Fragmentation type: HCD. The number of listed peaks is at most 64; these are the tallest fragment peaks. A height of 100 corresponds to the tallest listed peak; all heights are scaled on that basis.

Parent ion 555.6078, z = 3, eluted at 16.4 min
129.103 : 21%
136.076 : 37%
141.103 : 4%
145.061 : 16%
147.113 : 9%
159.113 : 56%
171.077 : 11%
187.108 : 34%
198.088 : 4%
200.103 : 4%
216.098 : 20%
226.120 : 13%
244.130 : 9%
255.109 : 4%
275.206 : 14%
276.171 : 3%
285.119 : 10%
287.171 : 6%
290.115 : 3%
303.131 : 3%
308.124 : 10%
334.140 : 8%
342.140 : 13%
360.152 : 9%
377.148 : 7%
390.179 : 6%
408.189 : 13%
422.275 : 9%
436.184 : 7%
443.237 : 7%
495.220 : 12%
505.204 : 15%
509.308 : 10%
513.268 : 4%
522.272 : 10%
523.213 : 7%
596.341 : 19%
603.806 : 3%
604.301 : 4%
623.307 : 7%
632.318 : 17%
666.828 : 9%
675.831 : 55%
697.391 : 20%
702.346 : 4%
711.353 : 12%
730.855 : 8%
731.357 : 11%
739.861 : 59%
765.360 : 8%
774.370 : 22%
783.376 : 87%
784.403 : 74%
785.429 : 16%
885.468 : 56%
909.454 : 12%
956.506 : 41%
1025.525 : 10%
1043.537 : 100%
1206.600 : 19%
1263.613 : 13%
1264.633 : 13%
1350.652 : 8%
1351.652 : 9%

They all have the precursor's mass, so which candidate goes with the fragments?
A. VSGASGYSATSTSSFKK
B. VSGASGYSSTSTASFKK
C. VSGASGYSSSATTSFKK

Answer: A
b and y ions that find a matching peak: 22 for A, 18 for B and 18 for C.

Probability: 99%
Labelled peaks: {"y1-H2O": 129.103, "imm. Y": 136.076, "int SG": 145.061, "y1": 147.113, "a2": 159.113, "b2": 187.108, "int SGA-H2O": 198.088, "int SGA": 216.098, "b3-H2O": 226.120, "b3": 244.130, "y2": 275.206, "int FK": 276.171, "int SGY-H2O": 290.115, "int SGAS": 303.131, "int SGY": 308.124, "y3": 422.275, "y8^2": 443.237, "y4": 509.308, "y10-H2O^2": 513.268, "y10^2": 522.272, "y5": 596.341, "y11^2": 603.806, "y12-H2O^2": 623.307, "y12^2": 632.318, "y13-H2O^2": 666.828, "y13^2": 675.831, "y6": 697.391, "y14-H2O^2": 702.346, "y14^2": 711.353, "y15-H2O^2": 730.855, "y15-H2O^2 iso1": 731.357, "y15^2": 739.861, "y16-H2O^2": 774.370, "y16^2": 783.376, "y8": 885.468, "y9": 956.506, "y10-H2O": 1025.525, "y10": 1043.537, "y11": 1206.600, "y12": 1263.613, "y13": 1350.652, "y13 iso1": 1351.652}